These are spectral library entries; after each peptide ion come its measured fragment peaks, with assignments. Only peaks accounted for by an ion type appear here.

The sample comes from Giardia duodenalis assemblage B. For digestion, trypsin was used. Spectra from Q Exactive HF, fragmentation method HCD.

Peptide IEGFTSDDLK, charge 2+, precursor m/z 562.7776
84.045:7 "immonium E-H2O"
84.081:26 "immonium K-NH3"
86.097:100 "immonium L/I"
102.056:8 "immonium E"
120.081:40 "immonium F"
129.102:26 "y1-H2O"
130.087:11 "y1-NH3"
147.113:17 "y1"
215.139:27 "a2"
243.134:13 "b2"
260.196:7 "y2"
300.155:3 "b3"
577.283:4 "y5"
678.326:5 "y6"
882.420:19 "y8"
1011.461:5 "y9"
Confidence: high

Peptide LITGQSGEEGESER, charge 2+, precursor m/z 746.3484
159.077:10 "TG internal"
175.119:18 "y1"
186.087:6 "GQ internal"
199.180:100 "a2"
215.139:8 "IT internal"
216.098:4 "QS internal"
227.175:48 "b2"
287.135:20 "y2-NH3"
304.164:5 "y2"
328.223:12 "b3"
374.165:7 "y3-NH3"
391.193:13 "y3"
400.218:6 "ITGQ internal"
545.224:7 "y10-H2O++"
577.257:25 "y5"
624.259:7 "y12-H2O++"
624.755:8 "y12-NH3++"
633.261:10 "y12++"
706.298:18 "y6"
737.339:6 "parent-H2O++"
835.342:7 "y7"
892.364:37 "y8"
961.388:5 "y9-H2O"
979.395:70 "y9"
1090.423:7 "y10-NH3"
1107.453:11 "y10"
1164.474:34 "y11"
1265.524:64 "y12"
Confidence: high

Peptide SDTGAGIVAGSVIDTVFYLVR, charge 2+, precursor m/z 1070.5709
159.077:6 "TG internal"
171.111:5 "GI internal"
175.119:20 "y1"
201.124:5 "TV internal"
217.082:5 "DT internal"
228.134:5 "VAG internal"
242.149:9 "AGI internal"
274.187:7 "y2"
287.136:11 "TGAG internal"
299.170:10 "GAGI internal"
343.124:7 "b4-H2O"
387.274:6 "y3"
414.163:12 "b5-H2O"
432.171:11 "b5"
471.185:31 "b6-H2O"
489.195:28 "b6"
550.334:13 "y4"
574.282:12 "a7"
584.267:27 "b7-H2O"
602.277:27 "b7"
673.346:5 "a8"
683.339:11 "b8-H2O"
697.394:12 "y5"
701.356:10 "b8"
754.372:9 "b9-H2O"
811.399:6 "b10-H2O"
897.526:28 "y7"
1012.547:22 "y8"
1061.553:9 "parent-H2O++"
1125.626:45 "y9"
1224.693:18 "y10"
1311.728:23 "y11"
1368.752:90 "y12"
1439.791:100 "y13"
1538.860:86 "y14"
1651.934:10 "y15"
1708.942:14 "y16"
Confidence: high

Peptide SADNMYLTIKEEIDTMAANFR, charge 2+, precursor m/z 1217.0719
175.119:14 "y1"
388.149:10 "b4"
409.155:10 "NMY internal"
436.230:5 "y3"
501.179:5 "b5-H2O"
502.163:12 "b5-NH3"
507.270:11 "y4"
519.186:27 "b5"
578.301:12 "y5"
665.221:21 "b6-NH3"
682.255:17 "b6"
709.337:7 "y6"
712.846:5 "y12++"
778.312:11 "b7-NH3"
795.339:5 "b7"
810.393:60 "y7"
876.445:8 "y15++"
878.369:15 "b8-H2O"
896.379:6 "b8"
925.418:25 "y8"
957.982:9 "y16++"
991.453:14 "b9-H2O"
1038.505:25 "y9"
1080.520:11 "y18++"
1138.028:5 "y19++"
1167.550:33 "y10"
1208.070:25 "parent-H2O++"
1208.546:19 "parent-NH3++"
1266.618:8 "b11"
1278.576:8 "y11-H2O"
1296.590:67 "y11"
1424.683:100 "y12"
1537.764:38 "y13"
1623.743:10 "b14"
1638.809:67 "y14"
1751.907:37 "y15"
1914.936:14 "y16"
Confidence: high

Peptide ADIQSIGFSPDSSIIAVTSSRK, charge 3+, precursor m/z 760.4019
159.077:22 "a2"
173.129:17 "SI-CO internal"
185.129:16 "IA internal"
187.071:54 "b2"
201.123:28 "SI internal"
242.149:43 "IQ internal"
272.159:20 "a3"
292.130:15 "GFS internal"
300.119:16 "SPD internal"
300.155:100 "b3"
477.278:19 "y4"
497.235:21 "b5-H2O"
515.249:21 "b5"
578.326:71 "y5"
610.325:17 "b6-H2O"
677.396:40 "y6"
680.876:78 "y13++"
724.392:47 "y14++"
748.430:71 "y7"
826.434:81 "y16++"
861.518:65 "y8"
882.980:22 "y17++"
926.499:24 "y18++"
957.571:31 "y9-NH3"
974.594:16 "y9"
1061.626:18 "y10"
1360.745:52 "y13"
1447.765:16 "y14"
Confidence: high

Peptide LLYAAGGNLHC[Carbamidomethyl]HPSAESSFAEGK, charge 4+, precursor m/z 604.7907
186.124:5 "y2-H2O"
199.181:100 "a2"
204.135:25 "y2"
227.175:37 "b2"
306.146:6 "YAA internal"
315.166:8 "y3-H2O"
333.178:7 "y3"
404.216:8 "y4"
555.259:23 "y11++"
628.948:6 "y18+++"
652.628:14 "y19+++"
676.310:10 "y20+++"
703.799:6 "y13++"
725.343:11 "y7"
772.335:10 "y14++"
854.390:8 "y8"
914.407:6 "y17++"
925.425:9 "y9"
942.920:22 "y18++"
969.923:6 "y19-NH3++"
978.437:27 "y19++"
1012.451:11 "y10"
1013.957:10 "y20++"
1109.510:24 "y11"
1246.580:5 "y12"
Confidence: high